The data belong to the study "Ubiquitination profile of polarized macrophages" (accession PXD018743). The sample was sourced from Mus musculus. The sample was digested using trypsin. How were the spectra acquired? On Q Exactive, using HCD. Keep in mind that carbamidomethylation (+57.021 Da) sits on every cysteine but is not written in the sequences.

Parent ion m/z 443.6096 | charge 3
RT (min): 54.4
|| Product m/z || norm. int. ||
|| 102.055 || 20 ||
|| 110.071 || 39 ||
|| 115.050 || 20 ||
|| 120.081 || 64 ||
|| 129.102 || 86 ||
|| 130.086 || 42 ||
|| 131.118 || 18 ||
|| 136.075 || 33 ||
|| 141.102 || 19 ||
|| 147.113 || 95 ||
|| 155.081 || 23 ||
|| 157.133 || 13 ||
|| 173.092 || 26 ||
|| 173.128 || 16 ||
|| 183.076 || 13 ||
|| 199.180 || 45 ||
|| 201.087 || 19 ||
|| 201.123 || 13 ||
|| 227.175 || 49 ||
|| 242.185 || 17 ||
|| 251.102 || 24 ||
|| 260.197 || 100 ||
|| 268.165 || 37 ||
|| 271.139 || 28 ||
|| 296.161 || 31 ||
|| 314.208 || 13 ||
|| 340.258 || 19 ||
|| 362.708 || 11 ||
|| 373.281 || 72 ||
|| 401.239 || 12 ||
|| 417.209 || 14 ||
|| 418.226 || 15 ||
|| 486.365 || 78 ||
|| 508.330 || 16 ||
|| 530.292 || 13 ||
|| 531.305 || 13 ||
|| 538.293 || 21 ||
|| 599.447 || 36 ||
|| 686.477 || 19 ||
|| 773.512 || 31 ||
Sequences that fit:
- EAIK[GG]SSLIILK - 99%
Monoisotopic mass: 1327.8075 Da | Error: -0.4 ppm | Share of listed intensity explained: 72% | Backbone bonds with an ion: 9 of 10 | Species: Mus musculus | Precursor neutral mass: 1327.807 Da
Peak identities: y2 = 260.197; y1 = 147.113; y1-H2O = 129.102; y4 = 486.365; y3 = 373.281; int. LI = 227.175; int. LI-CO = 199.180; y1-NH3 = 130.086; y5 = 599.447; y7 = 773.512; b3-H2O = 296.161; a2 = 173.092; b4-H2O = 538.293; a1 = 102.055; y6 = 686.477; b2 = 201.087; int. LII = 340.258; y2-H2O = 242.185; y8++ = 508.330; int. SL-CO = 173.128; int. K[GG]SS = 417.209; b2-H2O = 183.076; int. IK[GG]SS = 530.292; int. SLI = 314.208; int. SL = 201.123; int. SSLI = 401.239